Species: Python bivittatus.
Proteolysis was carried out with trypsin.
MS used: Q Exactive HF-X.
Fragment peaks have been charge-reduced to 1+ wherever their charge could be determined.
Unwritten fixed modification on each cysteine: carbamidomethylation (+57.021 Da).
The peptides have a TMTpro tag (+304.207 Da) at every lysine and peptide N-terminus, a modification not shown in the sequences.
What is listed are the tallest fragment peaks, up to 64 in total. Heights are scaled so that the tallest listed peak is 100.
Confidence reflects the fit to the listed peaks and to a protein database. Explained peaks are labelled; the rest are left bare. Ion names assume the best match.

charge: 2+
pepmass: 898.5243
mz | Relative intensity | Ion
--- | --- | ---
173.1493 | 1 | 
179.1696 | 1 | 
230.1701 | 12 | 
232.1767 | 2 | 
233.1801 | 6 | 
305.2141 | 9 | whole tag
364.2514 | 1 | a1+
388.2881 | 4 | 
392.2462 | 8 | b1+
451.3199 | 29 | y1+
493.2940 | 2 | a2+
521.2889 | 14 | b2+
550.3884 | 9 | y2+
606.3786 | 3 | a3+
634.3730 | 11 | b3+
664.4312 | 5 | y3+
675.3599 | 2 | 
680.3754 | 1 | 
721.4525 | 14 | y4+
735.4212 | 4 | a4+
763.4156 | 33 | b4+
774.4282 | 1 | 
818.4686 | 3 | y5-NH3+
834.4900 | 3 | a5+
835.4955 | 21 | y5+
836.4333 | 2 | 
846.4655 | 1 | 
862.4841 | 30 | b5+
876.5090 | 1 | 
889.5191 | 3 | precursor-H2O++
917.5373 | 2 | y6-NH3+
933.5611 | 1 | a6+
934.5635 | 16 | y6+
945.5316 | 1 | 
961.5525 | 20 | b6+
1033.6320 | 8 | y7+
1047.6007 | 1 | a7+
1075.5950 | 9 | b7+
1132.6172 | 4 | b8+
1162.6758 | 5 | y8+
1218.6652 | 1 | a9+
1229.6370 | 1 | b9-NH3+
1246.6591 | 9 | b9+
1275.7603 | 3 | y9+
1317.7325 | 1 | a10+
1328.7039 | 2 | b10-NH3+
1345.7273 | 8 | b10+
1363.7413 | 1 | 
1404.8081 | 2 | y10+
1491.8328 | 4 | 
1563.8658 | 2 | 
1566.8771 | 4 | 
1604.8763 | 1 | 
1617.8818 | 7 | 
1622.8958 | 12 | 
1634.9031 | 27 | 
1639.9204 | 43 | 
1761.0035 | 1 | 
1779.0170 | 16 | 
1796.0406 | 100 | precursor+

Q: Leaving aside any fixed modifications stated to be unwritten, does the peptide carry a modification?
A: No.

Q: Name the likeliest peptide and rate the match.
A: SELEVVNGNVK
Probability: 99%

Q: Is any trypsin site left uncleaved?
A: None.

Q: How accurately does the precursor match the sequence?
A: The computed m/z is 898.5241; the error is therefore +0.2 ppm.

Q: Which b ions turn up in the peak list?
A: b1, b2, b3, b4, b5, b6, b7, b8, b9 and b10.

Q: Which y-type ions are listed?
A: y1, y2, y3, y4, y5, y6, y7, y8, y9 and y10.